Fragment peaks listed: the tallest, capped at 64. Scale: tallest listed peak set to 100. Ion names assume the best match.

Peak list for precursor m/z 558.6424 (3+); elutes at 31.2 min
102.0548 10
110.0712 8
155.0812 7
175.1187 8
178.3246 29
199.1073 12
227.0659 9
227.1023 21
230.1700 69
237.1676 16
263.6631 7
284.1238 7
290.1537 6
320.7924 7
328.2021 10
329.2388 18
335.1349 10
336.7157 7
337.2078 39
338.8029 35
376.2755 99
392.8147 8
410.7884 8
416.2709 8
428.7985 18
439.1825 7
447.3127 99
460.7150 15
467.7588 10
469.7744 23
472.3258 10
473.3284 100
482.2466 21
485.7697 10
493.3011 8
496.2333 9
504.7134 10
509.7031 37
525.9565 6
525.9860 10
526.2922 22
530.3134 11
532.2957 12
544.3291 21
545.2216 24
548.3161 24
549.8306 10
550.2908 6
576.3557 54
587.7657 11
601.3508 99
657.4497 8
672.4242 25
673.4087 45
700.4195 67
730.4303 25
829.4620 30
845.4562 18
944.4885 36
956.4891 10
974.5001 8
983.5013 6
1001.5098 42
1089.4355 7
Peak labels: 102.0548 E immonium, 155.0812 int(GP), 199.1073 int(PE-CO), 227.1023 int(PE), 230.1700 whole tag, 284.1238 int(GPE), 328.2021 y4-H2O^2+, 329.2388 b1, 337.2078 y4^2+, 376.2755 y1, 416.2709 b2, 447.3127 y2, 544.3291 b3, 576.3557 y3, 601.3508 b4, 672.4242 a5, 673.4087 y4, 700.4195 b5, 730.4303 y5, 829.4620 b6, 845.4562 y6, 944.4885 b7, 956.4891 y7-H2O, 974.5001 y7, 983.5013 b8-H2O, 1001.5098 b8
Call: [TMT6plex]-VSQGVEDGPEAK[TMT6plex] - near certain, 99%
Modifications: a TMT 6/10/11-plex tag on the N-terminus and a TMT 6/10/11-plex tag on K12 | Chemical formula: C66[13C]8H122N16[15N]2O25 | Calculated monoisotopic mass: 1672.9038 Da | Explained intensity: 60% | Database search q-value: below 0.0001 | Measured neutral mass: 1672.905 Da | Order not fixed by the main ion series: none

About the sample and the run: The sample under study is from Mus musculus. Proteins were subjected to digestion with trypsin. Acquisition instrument: Orbitrap Fusion Lumos.